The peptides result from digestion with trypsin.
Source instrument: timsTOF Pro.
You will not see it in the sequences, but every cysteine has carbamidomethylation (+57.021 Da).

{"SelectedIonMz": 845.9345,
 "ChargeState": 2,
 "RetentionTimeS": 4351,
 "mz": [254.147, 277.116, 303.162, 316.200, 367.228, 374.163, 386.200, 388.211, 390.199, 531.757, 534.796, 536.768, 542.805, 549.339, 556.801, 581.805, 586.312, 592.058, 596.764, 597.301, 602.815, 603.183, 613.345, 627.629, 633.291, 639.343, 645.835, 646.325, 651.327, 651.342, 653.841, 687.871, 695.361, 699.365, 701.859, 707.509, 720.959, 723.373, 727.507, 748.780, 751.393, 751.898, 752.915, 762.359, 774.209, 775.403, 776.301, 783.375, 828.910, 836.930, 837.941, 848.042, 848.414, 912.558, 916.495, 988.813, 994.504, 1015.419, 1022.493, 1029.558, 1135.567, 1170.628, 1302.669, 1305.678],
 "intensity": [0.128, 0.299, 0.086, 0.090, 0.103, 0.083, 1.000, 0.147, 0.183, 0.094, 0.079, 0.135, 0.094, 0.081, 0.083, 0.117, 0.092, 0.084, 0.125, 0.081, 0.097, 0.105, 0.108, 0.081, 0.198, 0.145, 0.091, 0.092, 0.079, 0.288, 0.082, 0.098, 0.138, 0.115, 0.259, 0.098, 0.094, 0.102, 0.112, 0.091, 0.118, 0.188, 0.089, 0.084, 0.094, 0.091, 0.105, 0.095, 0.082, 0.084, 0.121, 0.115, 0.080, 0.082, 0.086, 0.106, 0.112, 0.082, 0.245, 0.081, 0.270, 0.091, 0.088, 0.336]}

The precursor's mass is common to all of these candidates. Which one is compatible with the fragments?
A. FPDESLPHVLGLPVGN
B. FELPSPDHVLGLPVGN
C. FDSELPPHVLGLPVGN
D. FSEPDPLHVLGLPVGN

Candidate B. How many b and y ions does each candidate match? 6 for A, 10 for B, 6 for C and 6 for D.

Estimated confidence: very high, 99%
Ion assignments: y4 = 386.20, b12 = 1305.68, b2 = 277.12, y13++ = 651.34, b10 = 1135.57, b13++ = 701.86, b9 = 1022.49, int. PSPDHV = 633.29, b14++ 13C = 751.90, b3 = 390.20, int. PVG = 254.15, b14++ = 751.39, y14-NH3++ = 699.37, int. GLPV = 367.23, y12++ = 602.82, p-H2O++ = 836.93